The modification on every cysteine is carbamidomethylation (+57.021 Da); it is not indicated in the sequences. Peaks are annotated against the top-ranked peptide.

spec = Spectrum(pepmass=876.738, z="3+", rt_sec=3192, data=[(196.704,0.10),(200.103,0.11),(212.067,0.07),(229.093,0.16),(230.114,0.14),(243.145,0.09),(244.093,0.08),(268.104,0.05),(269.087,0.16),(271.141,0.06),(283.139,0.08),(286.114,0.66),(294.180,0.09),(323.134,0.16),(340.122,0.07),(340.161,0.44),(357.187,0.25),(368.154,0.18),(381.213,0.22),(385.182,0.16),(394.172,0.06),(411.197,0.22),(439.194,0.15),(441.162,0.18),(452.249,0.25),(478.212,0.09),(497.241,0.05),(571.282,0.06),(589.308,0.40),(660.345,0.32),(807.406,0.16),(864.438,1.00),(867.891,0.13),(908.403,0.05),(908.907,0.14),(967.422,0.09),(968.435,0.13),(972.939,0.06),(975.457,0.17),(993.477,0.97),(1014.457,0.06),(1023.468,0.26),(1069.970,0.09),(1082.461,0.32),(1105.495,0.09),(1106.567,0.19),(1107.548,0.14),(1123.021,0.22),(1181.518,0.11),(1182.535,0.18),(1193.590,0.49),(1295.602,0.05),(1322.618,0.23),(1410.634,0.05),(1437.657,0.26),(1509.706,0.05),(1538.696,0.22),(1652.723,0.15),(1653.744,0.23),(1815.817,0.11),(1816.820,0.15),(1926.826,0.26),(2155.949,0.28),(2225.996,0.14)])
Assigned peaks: 294.180: y2, 381.213: y3, 452.249: y4, 589.308: y5, 660.345: y6, 807.406: y7, 864.438: y8, 993.477: y9, 497.241: y9(2+), 1106.567: y10, 1193.590: y11, 1322.618: y12, 1437.657: y13, 1538.696: y14, 1815.817: y16, 908.403: y16(2+), 229.093: b3, 286.114: b4, 385.182: b5, 975.457: y9-18, 1926.826: y17-17, 1014.457: y18-17(2+), 2155.949: y19-17, 2225.996: y20-18, 212.067: b3-17, 268.104: b4-18, 269.087: b4-17, 368.154: b5-17, 439.194: b6-17, 357.187: a5, 200.103: AQ internal, 230.114: QT internal, 271.141: GGGV internal, 1816.820: y16 13C
Potential peptides:
1) NGGGVAQTQYNTDESIEGFAHASFK [0.99]
PTMs: none; Molecular formula: C113H166N32O41; Matched intensity: 67%; Bond coverage: 17 of 24; From protein: Isocitrate dehydrogenase [NADP] (SMACR_06282, A0A8S8ZWI8); Taxon: Sordaria macrospora; Stretches of unproven order: N1-G3, A6-Q9, Y10-N11, F24-K25

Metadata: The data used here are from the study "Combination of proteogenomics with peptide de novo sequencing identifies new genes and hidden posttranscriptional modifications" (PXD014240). The sample was sourced from Sordaria macrospora. Recorded for this sample: strain: R19027 (wild type); genotype: wild type; genome: PRJNA391581; material: mycelium; time: 7 days; medium: BMM liquid medium; method: trypsin digestion, pH 8. Peptides were produced with trypsin as the protease.